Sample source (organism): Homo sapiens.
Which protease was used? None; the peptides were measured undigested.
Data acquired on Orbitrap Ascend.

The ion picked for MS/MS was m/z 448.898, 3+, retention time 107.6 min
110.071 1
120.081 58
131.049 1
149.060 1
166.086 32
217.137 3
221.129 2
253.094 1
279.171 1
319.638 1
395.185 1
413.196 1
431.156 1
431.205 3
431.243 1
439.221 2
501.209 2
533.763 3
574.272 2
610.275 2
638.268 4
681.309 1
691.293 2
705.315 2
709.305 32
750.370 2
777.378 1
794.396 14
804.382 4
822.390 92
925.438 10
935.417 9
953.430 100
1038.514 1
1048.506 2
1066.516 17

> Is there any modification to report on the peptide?
No, none.

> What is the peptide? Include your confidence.
TFHDHALMIIF (confidence 0.99)

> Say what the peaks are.
110.071 immonium H; 120.081 immonium F; 166.086 y1; 221.129 a2; 253.094 int. HD; 279.171 y2; 319.638 b5++; 501.209 b4; 533.763 b9++; 610.275 a5; 638.268 b5; 681.309 a6; 691.293 b6-H2O; 709.305 b6; 794.396 a7; 804.382 b7-H2O; 822.390 b7; 925.438 a8; 935.417 b8-H2O; 953.430 b8; 1038.514 a9; 1048.506 b9-H2O; 1066.516 b9

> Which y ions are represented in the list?
y1 and y2.